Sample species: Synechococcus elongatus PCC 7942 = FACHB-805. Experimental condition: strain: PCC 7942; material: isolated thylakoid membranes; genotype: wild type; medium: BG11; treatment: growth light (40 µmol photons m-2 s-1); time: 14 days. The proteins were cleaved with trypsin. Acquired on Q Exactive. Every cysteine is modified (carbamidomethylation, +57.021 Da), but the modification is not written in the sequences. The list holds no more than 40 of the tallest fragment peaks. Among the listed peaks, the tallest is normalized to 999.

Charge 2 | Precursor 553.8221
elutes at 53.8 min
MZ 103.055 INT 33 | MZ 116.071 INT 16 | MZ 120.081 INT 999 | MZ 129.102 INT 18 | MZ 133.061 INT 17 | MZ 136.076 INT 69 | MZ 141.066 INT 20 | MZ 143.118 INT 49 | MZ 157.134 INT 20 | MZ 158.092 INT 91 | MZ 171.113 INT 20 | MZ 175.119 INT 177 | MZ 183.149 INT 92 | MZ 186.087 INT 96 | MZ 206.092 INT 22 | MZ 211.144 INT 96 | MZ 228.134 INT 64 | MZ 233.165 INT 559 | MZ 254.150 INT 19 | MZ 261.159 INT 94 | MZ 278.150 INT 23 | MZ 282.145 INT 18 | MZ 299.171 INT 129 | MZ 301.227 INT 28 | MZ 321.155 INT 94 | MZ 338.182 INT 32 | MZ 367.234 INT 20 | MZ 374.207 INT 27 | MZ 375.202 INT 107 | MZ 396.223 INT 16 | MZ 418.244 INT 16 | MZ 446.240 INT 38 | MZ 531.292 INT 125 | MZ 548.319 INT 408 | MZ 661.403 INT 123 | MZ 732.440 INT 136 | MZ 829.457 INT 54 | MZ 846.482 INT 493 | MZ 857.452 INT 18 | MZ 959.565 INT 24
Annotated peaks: 175.119 -> y1+ +R | 338.182 -> y2+ +Y | 548.319 -> y4+ +PI | 661.403 -> y5+ +L | 732.440 -> y6+ +A | 846.482 -> y7+ +N | 959.565 -> y8+ +I | 261.159 -> b2+ +FI | 375.202 -> b3+ +N | 446.240 -> b4+ +A | 158.092 -> y1-NH3+ | 321.155 -> y2-NH3+ | 531.292 -> y4-NH3+ | 829.457 -> y7-NH3+ | 233.165 -> a2+ | 418.244 -> a4+ | 183.149 -> internal LP-CO | 186.087 -> internal NA | 211.144 -> internal LP | 228.134 -> internal IN | 299.171 -> internal INA | 374.207 -> internal PIY | 396.223 -> internal NALP | 120.081 -> imm. F | 136.076 -> imm. Y
Ranked matches:
1) FINALPIYR	99%
Molecular formula: C54H83N13O12
Matched intensity: 92%
Bond coverage: 7 of 8
Neutral mass: 1105.630 Da
Cleavage: one end was not made by the enzyme